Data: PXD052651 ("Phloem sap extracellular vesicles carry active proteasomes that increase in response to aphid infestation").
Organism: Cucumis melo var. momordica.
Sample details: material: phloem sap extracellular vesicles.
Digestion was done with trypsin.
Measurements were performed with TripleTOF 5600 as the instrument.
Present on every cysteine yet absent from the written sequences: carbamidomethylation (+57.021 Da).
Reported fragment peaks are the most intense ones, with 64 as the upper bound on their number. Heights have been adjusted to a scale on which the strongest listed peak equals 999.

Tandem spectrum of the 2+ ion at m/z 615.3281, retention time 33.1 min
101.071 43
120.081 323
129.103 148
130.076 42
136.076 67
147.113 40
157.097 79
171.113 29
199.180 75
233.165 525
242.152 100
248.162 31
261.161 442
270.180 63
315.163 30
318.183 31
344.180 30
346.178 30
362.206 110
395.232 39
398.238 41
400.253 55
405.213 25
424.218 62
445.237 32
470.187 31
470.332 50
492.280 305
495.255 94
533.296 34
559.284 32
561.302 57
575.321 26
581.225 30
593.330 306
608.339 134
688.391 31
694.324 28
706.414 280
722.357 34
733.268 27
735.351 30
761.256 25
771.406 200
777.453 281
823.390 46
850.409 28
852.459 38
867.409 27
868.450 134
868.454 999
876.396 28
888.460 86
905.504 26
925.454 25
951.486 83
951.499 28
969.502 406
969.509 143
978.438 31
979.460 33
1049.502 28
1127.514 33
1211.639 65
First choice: FLTPYLANYK (confident)
Mods: none | Mass error: -6.1 ppm | Bonds covered: 7 of 9 | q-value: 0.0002 | Protein: Protein CDI (E5676_scaffold6571G00050, A0A5D3BW54) | Protein positions: 80-89 | Species: Cucumis melo | Neutral mass: 1228.642 Da | Residues the ladder does not order: F1-L2, N8-Y9
Peak labels: Imm-F (120.081) | y1-18 (129.103) | Imm-Y (136.076) | y1 (147.113) | a2 (233.165) | b2 (261.161) | b3 (362.206) | y3 (424.218) | y4 (495.255) | internal-PYLAN (559.284) | y5 (608.339) | y6 (771.406) | y7 (868.454) | y8-18 (951.499) | y8 (969.502)